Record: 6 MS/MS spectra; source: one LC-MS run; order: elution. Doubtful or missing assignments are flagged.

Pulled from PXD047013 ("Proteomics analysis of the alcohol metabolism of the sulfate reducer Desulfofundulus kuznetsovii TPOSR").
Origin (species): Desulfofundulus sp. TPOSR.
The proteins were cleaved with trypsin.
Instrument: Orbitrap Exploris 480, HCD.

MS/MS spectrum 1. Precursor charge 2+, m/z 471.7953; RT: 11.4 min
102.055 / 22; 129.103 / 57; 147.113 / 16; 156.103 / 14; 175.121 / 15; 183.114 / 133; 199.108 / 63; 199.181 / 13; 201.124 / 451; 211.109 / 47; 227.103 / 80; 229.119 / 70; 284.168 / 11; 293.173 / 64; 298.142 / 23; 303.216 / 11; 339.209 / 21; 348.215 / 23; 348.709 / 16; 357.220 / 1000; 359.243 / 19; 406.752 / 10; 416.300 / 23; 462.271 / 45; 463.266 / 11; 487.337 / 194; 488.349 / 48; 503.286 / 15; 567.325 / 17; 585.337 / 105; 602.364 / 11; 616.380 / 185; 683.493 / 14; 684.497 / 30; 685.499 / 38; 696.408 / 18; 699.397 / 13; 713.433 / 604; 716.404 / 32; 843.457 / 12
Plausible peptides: no peptide assigned

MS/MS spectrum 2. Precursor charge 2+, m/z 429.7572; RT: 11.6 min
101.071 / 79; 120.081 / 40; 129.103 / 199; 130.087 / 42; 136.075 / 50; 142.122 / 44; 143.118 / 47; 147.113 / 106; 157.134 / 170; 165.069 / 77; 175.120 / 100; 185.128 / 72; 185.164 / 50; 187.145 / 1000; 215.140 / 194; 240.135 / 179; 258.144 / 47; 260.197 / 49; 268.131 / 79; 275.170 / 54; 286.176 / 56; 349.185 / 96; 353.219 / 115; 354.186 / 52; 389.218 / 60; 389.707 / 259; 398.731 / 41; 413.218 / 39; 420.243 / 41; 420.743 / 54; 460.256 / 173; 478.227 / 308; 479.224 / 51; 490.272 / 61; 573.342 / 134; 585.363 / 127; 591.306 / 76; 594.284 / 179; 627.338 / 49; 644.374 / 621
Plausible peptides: {"TIAIANQK": 0.95}
Calculated monoisotopic mass: 857.4971 Da | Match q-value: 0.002
Assignments: 147.113 y1 | 275.170 y2 | 389.218 y3 | 460.256 y4 | 573.342 y5 | 644.374 y6 | 215.140 b2 | 286.176 b3 | 129.103 y1-H2O | 130.087 y1-NH3 | 258.144 y2-NH3 | 627.338 y6-NH3 | 187.145 a2 | 420.743 precursor-H2O^2 | 157.134 internal IA-CO | 185.128 internal IA | 101.071 imm. Q

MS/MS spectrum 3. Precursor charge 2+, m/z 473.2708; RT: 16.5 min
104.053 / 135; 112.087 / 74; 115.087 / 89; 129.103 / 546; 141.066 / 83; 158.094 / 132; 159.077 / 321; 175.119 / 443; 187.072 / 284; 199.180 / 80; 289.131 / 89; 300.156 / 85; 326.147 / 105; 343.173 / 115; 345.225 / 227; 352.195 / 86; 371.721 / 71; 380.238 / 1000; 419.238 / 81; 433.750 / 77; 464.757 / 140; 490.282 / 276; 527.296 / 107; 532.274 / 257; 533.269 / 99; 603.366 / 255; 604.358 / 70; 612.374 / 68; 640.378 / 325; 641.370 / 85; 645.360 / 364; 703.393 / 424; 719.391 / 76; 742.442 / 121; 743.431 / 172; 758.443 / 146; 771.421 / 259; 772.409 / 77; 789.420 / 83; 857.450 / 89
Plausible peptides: {"ADRLALMR": 0.95}
Calculated monoisotopic mass: 944.5226 Da | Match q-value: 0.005 | From protein: DUF1015 family protein (GFC01_14640, A0A6N7ITR5)
Assignments: 175.119 y1 | 490.282 y4 | 603.366 y5 | 380.238 y6^2 | 187.072 b2 | 343.173 b3 | 527.296 b5 | 640.378 b6 | 771.421 b7 | 158.094 y1-NH3 | 289.131 y2-NH3 | 742.442 y6-NH3 | 371.721 y6-NH3^2 | 326.147 b3-NH3 | 159.077 a2 | 464.757 precursor-NH3^2 | 104.053 imm. M | 112.087 imm. R-NH3
Likely interfering peptide: DALINAAEK [z=2] - 300.156 b3 | 532.274 y5 | 645.360 y6 | 758.443 y7

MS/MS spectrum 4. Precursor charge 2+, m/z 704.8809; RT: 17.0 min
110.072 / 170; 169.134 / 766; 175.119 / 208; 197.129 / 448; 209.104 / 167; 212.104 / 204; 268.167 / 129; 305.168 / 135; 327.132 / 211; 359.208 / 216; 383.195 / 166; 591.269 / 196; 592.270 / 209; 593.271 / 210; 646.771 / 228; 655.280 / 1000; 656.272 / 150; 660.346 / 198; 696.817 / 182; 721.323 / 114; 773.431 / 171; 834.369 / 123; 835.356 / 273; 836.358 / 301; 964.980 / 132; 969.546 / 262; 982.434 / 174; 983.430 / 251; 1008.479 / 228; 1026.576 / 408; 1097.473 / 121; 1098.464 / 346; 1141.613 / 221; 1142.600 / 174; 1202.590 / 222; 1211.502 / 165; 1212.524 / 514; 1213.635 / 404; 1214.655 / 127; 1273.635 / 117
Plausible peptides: not identified

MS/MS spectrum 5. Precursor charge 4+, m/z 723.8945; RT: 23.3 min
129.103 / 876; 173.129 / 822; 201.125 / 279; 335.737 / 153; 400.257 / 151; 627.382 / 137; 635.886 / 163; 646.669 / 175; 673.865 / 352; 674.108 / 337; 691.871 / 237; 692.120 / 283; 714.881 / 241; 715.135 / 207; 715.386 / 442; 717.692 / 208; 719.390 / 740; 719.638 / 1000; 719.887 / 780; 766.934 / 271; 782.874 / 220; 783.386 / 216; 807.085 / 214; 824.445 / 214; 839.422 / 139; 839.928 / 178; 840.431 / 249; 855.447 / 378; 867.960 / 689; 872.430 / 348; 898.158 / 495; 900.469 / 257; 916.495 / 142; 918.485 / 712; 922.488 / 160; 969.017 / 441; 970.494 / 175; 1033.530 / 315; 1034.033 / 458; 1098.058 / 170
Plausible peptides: unidentified

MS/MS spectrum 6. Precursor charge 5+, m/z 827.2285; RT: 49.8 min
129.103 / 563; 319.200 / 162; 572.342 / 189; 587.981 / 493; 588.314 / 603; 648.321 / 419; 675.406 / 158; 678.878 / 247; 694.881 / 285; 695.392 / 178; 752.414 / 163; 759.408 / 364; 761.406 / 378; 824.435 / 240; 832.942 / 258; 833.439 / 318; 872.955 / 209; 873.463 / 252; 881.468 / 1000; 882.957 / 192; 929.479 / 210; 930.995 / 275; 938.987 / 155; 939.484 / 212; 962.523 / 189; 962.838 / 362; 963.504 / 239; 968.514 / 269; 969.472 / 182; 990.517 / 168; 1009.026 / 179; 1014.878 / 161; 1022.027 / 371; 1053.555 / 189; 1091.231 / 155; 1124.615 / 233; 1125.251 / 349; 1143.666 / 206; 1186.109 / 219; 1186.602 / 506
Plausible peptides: {"KFGSPMITNDGVTIAREIELTDPLENM[Oxidation]GAQLVKEVATK": 0.55, "something unlisted": 0.45}
Assignments: 319.200 y3 | 675.406 y6 | 1143.666 y11 | 572.342 y11^2 | 962.523 y26^3 | 648.321 b6 | 761.406 b7 | 129.103 y1-H2O | 1022.027 b19-NH3^2 | 1186.109 b22-H2O^2 | 1186.602 b22-NH3^2